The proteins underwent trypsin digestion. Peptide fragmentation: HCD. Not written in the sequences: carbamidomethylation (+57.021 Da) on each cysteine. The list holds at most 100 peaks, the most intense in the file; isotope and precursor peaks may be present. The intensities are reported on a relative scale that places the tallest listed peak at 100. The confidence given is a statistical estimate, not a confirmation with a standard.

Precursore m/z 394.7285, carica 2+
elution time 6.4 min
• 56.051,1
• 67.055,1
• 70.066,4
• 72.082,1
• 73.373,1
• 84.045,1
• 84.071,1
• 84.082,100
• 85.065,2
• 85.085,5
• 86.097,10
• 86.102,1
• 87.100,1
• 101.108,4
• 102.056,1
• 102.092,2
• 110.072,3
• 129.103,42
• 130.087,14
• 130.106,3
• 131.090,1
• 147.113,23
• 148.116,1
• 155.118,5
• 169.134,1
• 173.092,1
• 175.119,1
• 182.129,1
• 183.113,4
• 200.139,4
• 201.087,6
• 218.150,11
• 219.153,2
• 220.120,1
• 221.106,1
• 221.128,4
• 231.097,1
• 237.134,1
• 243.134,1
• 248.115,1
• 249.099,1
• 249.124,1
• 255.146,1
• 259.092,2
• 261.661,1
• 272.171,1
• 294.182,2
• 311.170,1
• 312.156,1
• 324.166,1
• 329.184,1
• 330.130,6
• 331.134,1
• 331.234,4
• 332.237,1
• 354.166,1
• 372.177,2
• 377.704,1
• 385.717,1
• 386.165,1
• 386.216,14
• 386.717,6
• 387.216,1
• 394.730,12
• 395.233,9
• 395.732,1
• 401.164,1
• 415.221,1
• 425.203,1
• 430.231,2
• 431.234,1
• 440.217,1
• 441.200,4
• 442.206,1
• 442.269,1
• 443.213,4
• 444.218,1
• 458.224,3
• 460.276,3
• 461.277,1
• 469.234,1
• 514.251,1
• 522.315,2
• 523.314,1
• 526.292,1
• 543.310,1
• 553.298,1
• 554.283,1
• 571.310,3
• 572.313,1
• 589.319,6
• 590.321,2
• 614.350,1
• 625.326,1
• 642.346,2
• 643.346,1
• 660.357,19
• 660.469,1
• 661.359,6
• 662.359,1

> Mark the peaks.
84.082 → imm. K-NH3
129.103 → y(1)-H2O
147.113 → y(1)
660.357 → y(6)
130.087 → y(1)-NH3
386.216 → precursor-NH3 2+
394.730 → precursor 2+
218.150 → y(2)
86.097 → imm. L/I
395.233 → precursor 2+ 13C
330.130 → AEE internal
386.717 → precursor-NH3 2+ 13C
589.319 → y(5)
661.359 → y(6) 13C
85.085 → imm. K-NH3 13C
331.234 → y(3)
101.108 → a(1)
200.139 → b(2)
183.113 → b(2)-NH3
441.200 → b(4)-NH3
443.213 → AEEL internal
571.310 → b(5)
460.276 → y(4)
458.224 → b(4)
130.106 → y(1)-H2O 13C
642.346 → b(6)
430.231 → a(4)
372.177 → EEL internal
590.321 → y(5) 13C
219.153 → y(2) 13C
554.283 → b(5)-NH3
102.056 → imm. E
572.313 → b(5) 13C
148.116 → y(1) 13C
354.166 → EEL-H2O internal
395.732 → precursor 2+ 13C2
312.156 → b(3)-NH3
442.269 → y(4)-H2O
444.218 → AEEL internal 13C
431.234 → a(4) 13C
182.129 → b(2)-H2O
440.217 → b(4)-H2O
332.237 → y(3) 13C
87.100 → imm. L/I 13C
221.106 → b(4)-NH3 2+
329.184 → b(3)
643.346 → b(6) 13C
131.090 → y(1)-NH3 13C
662.359 → y(6) 13C2
625.326 → b(6)-NH3
387.216 → precursor-NH3 2+ 13C2
311.170 → b(3)-H2O
614.350 → a(6)
442.206 → b(4)-NH3 13C
461.277 → y(4) 13C
84.045 → imm. E-H2O
553.298 → b(5)-H2O
331.134 → AEE internal 13C

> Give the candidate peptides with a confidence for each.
{"KAEELAK": "99%"}

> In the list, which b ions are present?
b2, b3, b4, b5 and b6.

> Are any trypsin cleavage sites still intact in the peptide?
1, C-terminal to K1.